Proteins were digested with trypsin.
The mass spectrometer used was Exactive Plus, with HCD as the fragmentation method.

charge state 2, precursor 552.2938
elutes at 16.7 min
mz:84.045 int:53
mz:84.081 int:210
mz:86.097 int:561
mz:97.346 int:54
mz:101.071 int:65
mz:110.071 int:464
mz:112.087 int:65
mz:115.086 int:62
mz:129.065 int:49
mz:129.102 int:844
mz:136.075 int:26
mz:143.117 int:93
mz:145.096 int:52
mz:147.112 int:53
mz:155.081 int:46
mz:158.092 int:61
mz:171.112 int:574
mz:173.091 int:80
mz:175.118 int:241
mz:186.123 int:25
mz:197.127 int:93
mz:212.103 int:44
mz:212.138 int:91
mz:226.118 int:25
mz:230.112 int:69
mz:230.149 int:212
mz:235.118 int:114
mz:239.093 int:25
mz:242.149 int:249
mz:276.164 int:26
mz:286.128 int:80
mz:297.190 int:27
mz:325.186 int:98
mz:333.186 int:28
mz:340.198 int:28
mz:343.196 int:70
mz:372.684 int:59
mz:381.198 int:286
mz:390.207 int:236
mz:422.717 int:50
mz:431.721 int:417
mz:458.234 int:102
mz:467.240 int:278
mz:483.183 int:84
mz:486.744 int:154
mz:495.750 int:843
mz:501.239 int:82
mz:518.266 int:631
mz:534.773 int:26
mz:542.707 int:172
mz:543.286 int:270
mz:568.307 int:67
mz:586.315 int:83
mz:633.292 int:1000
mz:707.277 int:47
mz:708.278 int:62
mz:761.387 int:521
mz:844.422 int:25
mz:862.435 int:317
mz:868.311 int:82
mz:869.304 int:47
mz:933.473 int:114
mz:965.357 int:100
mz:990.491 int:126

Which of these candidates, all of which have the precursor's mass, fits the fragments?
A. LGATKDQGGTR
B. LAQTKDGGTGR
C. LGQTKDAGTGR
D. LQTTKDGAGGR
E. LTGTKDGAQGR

Candidate A, LGATKDQGGTR. Count the b and y ions that match: 18 for A, 5 for B, 8 for C, 9 for D and 3 for E.

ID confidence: very high, 99%
Fragment ions: imm(Q-NH3) = 84.05, imm(K-NH3) = 84.08, imm(L/I) = 86.10, imm(Q) = 101.07, imm(R-NH3) = 112.09, internal-GA = 129.07, a2 = 143.12, internal-AT-CO = 145.10, internal-AT-H2O = 155.08, y1-NH3 = 158.09, b2 = 171.11, internal-AT = 173.09, y1 = 175.12, internal-GAT-H2O = 212.10, internal-TK-H2O = 212.14, internal-GAT = 230.11, internal-TK = 230.15, b3 = 242.15, y2 = 276.16, b4-H2O = 325.19, y3 = 333.19, b4 = 343.20, y7-NH3^2 = 372.68, y7^2 = 381.20, y4 = 390.21, y8-H2O^2 = 422.72, y8^2 = 431.72, y9-H2O^2 = 458.23, y9^2 = 467.24, y10-H2O^2 = 486.74, y10^2 = 495.75, y5-NH3 = 501.24, y5 = 518.27, parent-H2O^2 = 543.29, b6-H2O = 568.31, b6 = 586.32, y6 = 633.29, y7 = 761.39, y8-H2O = 844.42, y8 = 862.44, y9 = 933.47, y10 = 990.49